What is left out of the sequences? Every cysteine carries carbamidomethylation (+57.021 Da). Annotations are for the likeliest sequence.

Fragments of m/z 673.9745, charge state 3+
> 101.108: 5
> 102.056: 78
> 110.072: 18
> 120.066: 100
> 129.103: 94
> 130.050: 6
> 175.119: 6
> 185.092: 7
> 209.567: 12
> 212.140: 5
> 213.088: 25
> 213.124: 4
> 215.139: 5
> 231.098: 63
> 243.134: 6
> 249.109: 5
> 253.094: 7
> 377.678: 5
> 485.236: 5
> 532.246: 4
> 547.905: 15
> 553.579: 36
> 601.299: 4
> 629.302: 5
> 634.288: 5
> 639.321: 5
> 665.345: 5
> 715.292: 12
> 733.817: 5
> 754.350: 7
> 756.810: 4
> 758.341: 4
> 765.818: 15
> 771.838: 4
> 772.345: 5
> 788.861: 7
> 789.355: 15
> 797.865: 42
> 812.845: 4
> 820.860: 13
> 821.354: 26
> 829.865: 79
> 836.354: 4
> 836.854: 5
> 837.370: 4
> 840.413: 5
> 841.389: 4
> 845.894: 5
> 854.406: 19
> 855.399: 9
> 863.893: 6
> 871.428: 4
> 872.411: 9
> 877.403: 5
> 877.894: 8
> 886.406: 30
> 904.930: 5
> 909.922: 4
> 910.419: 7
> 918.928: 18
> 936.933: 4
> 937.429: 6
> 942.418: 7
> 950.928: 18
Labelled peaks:
y1+ +T	120.066
y2+ +E	249.109
b6+	639.321
b7+ +D	754.350
b7++	377.678
b15++	772.345
b16++ +D	829.865
b17++ +L	886.406
b18++ +E	950.928
y1-H2O+	102.056
y2-H2O+	231.098
y9-H2O+	871.428
y9-NH3+	872.411
y16-H2O++	836.354
y16-NH3++	836.854
b2-H2O+	212.140
b2-NH3+	213.124
b5-NH3+	485.236
b16-H2O++	820.860
b16-NH3++	821.354
b17-H2O++	877.403
b17-NH3++	877.894
b18-NH3++	942.418
a1+	101.108
int LE-CO	215.139
int LE	243.134
int HD	253.094
imm. H	110.072
Proposed peptide: KTTGNHDM(ox)ETGRAAGDLET (0.90)
Modifications: oxidation on M8 | Chemical formula: C79H130N26O34S | Calculated monoisotopic mass: 2018.8963 Da | Intensity explained: 55% | Bonds covered: 6 of 18 | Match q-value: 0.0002 | Neutral mass: 2018.902 Da | Order not fixed by the main ion series: K1-H6, M8-G15

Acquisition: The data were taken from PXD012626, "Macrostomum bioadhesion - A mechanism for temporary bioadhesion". Taxonomy: Macrostomum lignano. Sample details: strain: DV1; material: tail tissue; extract: deglycosylated. Digest: Lys-N. How were the spectra acquired? On Q Exactive, using HCD.